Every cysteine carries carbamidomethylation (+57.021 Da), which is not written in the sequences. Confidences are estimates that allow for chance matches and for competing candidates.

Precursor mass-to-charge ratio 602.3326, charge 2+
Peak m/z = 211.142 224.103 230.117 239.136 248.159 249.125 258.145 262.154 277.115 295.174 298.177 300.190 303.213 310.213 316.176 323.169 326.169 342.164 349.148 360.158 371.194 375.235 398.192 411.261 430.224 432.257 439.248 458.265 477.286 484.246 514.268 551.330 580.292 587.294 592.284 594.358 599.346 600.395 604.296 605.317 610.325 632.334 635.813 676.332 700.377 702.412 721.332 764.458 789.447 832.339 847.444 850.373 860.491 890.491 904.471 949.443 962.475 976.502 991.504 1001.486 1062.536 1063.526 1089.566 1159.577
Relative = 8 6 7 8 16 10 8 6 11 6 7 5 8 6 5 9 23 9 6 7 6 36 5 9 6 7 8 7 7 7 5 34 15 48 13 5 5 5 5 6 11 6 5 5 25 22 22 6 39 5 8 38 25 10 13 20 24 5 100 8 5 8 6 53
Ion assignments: y2 +SR = 262.154 | y3 +L = 375.235 | y6 +VLD = 702.412 | y7 +S = 789.447 | y8 +D = 904.471 | y9 +S = 991.504 | b3 +LVS = 300.190 | b5-H2O = 484.246
Best match: LVSDSVLDLSR
Est. probability: 99%
Modifications: none
Calculated mass: 1202.6507 Da
Matched intensity: 26%
Measured neutral mass: 1202.651 Da
Stretches of unproven order: L1-V2, V6-D8, S10-R11

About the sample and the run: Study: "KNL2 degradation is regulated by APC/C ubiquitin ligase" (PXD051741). The sample was prepared from Arabidopsis thaliana. Sample details: extract: IgG bead affinity purification, in-gel tryptic digest. Enzymatic digestion was performed using trypsin. MS instrument: maXis.